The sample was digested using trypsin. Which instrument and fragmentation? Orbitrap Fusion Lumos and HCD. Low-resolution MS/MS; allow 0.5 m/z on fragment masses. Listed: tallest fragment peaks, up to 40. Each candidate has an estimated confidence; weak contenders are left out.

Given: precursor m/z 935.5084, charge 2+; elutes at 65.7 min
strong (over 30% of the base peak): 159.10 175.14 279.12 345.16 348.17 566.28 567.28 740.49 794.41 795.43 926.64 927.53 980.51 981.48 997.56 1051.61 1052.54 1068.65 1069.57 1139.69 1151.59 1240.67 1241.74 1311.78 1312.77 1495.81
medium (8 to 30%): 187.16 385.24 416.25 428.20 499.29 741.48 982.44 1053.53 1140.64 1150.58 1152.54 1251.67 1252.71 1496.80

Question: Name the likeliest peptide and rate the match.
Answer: TIC[+57.0215]ALATAAAWPVQGLAR
Assignment confidence: 99%

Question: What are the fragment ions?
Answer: y1 at 175.14, y4 at 416.25, y7 at 740.49, y9 at 997.56, y9 2+ at 499.29, y10 at 1068.65, y11 at 1139.69, y12 at 1240.67, y13 at 1311.78, y15 at 1495.81, b4-H2O at 428.20, a2 at 187.16, immonium W at 159.10, y7 M+1 at 741.48, y10 M+1 at 1069.57, y11 M+1 at 1140.64, y12 M+1 at 1241.74, y13 M+1 at 1312.77, y15 M+1 at 1496.80

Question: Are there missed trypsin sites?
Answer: None were missed.